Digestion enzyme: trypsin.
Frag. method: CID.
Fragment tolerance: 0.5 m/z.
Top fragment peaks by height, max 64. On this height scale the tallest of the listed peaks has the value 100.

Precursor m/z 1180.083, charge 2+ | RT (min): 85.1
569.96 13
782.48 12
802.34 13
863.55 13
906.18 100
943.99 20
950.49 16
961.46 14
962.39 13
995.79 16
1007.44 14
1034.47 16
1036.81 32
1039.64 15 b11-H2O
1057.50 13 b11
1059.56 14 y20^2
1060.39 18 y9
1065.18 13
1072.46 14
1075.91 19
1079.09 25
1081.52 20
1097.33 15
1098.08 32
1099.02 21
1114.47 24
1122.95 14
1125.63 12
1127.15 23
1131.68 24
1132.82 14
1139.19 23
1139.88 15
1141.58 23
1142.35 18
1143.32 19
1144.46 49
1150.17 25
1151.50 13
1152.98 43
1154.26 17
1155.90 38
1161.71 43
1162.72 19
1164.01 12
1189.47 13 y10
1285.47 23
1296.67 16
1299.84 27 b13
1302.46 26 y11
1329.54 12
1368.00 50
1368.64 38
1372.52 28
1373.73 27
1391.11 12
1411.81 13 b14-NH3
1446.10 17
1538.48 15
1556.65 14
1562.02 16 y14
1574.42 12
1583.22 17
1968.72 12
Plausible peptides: {"LQSALADVTSAIEELNEQGQDK": 0.90}
Mods: none | Molecular formula: C98H163N27O40 | Theoretical neutral mass: 2358.1551 Da | Bonds covered: 5 of 21 | Observed mass: 2358.151 Da | Order taken from the database: L1-Q2, S3-V8, T9-A11, E14-K22